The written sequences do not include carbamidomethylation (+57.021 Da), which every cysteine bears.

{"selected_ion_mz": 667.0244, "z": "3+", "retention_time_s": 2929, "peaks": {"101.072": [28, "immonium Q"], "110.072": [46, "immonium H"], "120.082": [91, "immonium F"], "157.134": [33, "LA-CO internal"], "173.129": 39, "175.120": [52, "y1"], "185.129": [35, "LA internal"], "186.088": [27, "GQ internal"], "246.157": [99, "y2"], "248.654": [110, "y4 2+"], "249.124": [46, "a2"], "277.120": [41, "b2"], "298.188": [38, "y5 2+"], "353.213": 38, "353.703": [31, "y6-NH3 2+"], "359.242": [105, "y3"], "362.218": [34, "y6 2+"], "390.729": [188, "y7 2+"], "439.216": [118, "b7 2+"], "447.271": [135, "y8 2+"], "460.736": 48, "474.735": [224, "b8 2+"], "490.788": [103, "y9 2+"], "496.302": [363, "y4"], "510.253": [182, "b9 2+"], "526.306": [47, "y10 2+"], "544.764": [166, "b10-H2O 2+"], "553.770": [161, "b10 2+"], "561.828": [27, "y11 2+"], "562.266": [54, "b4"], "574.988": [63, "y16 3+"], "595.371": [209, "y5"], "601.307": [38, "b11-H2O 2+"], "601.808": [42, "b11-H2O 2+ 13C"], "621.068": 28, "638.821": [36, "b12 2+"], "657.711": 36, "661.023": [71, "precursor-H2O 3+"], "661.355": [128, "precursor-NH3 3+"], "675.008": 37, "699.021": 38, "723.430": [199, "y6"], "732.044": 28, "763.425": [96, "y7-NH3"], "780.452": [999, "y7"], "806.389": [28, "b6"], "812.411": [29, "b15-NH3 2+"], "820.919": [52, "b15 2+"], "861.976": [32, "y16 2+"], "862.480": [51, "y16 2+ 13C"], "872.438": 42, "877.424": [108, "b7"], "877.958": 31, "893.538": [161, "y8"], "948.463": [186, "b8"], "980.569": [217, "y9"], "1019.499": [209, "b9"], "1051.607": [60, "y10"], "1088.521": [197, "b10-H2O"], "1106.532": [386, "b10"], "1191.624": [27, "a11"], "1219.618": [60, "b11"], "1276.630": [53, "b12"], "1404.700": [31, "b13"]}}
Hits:
1. FEERPFAAASIGQVHLAR [very high]
Modified residues: none
Elemental formula: C90H139N27O25
Calculated monoisotopic mass: 1998.0435 Da
Bonds covered: 14 of 17
Protein match: Atypical kinase COQ8A, mitochondrial (COQ8A, Q8NI60)
Location: 331-348
Organism: Homo sapiens
Measured neutral mass: 1998.051 Da
Order taken from the database: F1-E2, E3-R4, P5-F6

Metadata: Organism(s): Homo sapiens. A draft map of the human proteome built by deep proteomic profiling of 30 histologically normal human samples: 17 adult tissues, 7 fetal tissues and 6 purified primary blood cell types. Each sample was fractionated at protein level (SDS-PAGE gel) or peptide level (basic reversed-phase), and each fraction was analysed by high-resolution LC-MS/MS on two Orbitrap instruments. Precursor fragmentation: HCD.